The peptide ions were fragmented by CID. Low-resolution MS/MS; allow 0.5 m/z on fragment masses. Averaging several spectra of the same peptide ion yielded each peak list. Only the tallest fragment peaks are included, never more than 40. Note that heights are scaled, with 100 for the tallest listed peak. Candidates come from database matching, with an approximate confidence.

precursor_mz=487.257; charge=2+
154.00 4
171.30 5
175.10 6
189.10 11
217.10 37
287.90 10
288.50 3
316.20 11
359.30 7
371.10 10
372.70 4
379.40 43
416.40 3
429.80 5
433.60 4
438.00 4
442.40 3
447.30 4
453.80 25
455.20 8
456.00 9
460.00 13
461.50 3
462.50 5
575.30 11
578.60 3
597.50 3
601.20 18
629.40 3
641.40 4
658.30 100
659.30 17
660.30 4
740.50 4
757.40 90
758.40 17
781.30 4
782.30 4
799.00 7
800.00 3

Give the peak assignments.
175.10 = y1, 189.10 = a2, 217.10 = b2, 287.90 = y2 or a3, 316.20 = b3, 359.30 = y3, 379.40 = y7++, 455.20 = y4-H2O, 601.20 = y5, 641.40 = y6-NH3, 658.30 = y6, 659.30 = y6 iso1, 740.50 = y7-NH3, 757.40 = y7, 758.40 = y7 iso1, 781.30 = b8-H2O

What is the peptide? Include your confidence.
{"SEVGQNALR": "very high"}

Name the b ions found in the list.
b2 and b3.

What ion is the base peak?
The peak at m/z 658.30 is the ion y6, which here means the last 6 residues (GQNALR), charge 1+.

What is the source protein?
Bacteriophage adsorption protein A (nfrA, P31600), residues 154 to 162.

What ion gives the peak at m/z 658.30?
mz=658.30; ion=y6; description=the last 6 residues (GQNALR), charge 1+